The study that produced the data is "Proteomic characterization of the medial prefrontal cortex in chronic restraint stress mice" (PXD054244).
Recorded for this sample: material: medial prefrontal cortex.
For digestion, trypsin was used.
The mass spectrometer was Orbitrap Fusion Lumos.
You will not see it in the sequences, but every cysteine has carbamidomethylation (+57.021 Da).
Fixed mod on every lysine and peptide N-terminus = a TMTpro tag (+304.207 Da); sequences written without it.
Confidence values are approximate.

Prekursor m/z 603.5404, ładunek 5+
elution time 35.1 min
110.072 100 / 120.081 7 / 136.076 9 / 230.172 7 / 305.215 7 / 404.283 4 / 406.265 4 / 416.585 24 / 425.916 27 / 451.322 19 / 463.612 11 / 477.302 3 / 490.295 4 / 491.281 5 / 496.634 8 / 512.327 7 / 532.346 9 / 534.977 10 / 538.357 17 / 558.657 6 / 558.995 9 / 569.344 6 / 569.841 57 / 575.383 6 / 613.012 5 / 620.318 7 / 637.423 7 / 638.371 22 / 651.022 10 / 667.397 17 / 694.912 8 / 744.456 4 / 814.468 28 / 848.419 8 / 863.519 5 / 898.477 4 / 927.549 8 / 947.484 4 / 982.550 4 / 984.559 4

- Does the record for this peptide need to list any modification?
  No modifications to list.

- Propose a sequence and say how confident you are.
  TANKDHLVNAYNHLFESK - 0.99

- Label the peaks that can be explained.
  451.322 y1; 538.357 y2; 667.397 y3; 814.468 y4; 927.549 y5; 406.265 b1; 477.302 b2; 512.327 b4(2+); 569.841 b5(2+); 638.371 b6(2+); 425.916 b6(3+); 694.912 b7(2+); 463.612 b7(3+); 744.456 b8(2+); 496.634 b8(3+); 110.072 imm. H; 120.081 imm. F; 136.076 imm. Y; 305.215 cleaved tag